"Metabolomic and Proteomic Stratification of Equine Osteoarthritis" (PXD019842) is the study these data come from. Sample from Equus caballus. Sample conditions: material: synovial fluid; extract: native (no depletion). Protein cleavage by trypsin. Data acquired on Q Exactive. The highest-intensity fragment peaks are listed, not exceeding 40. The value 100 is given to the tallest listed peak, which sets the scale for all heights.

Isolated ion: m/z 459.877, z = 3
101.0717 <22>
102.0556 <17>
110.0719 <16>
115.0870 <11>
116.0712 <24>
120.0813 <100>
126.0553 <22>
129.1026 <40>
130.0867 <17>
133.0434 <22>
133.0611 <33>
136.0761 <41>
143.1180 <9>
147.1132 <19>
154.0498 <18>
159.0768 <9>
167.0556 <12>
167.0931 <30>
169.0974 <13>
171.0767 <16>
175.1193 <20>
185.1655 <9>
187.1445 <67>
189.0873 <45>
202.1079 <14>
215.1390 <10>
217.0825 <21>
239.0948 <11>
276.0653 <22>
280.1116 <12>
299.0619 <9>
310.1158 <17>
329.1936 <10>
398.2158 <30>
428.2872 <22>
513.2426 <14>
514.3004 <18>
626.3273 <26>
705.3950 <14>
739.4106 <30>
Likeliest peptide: SEDC[+57.0215]FILDH[+57.0215]GK, 75%
Neutral mass: 1376.609 Da
Fragment assignments:
120.0813,imm(F)
189.0873,a2
129.1026,y1-H2O
739.4106,y6
398.2158,y3
626.3273,y5
133.0434,imm(C(cam))
217.0825,b2
147.1132,y1
102.0556,imm(E)
130.0867,y1-NH3
110.0719,imm(H)
513.2426,y4